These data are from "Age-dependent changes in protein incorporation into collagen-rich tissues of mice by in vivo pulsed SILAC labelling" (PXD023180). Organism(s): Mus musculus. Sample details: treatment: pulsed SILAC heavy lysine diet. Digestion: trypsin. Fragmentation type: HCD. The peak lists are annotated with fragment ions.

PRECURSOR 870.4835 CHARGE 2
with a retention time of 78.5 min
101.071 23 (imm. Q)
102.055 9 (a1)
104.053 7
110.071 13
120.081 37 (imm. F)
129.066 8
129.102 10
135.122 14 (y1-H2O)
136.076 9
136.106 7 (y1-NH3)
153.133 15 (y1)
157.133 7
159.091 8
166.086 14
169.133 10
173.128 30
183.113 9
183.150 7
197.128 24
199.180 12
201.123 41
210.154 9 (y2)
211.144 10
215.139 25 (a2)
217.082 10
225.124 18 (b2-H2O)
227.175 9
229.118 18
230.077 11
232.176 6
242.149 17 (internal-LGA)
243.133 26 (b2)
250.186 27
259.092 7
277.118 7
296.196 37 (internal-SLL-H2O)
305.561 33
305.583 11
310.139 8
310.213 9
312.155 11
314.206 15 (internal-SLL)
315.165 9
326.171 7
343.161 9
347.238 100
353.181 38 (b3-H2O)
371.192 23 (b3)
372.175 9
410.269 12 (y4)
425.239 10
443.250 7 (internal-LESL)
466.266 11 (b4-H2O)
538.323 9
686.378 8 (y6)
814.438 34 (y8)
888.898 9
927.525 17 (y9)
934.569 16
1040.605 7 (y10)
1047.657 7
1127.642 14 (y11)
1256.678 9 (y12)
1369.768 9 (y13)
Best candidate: ELQLESLLGAFESLGK(+6.02)
Estimated confidence: 0.99
Formula: C72[13C]6H128N18O26; Monoisotopic mass: 1738.9448 Da; Precursor error: +4.4 ppm; Matched intensity: 44%; Bonds covered: 11 of 15; Protein's organism: Mus musculus; Neutral mass: 1738.952 Da; Order taken from the database: E1-L2, G9-A10, F11-E12, S13-L14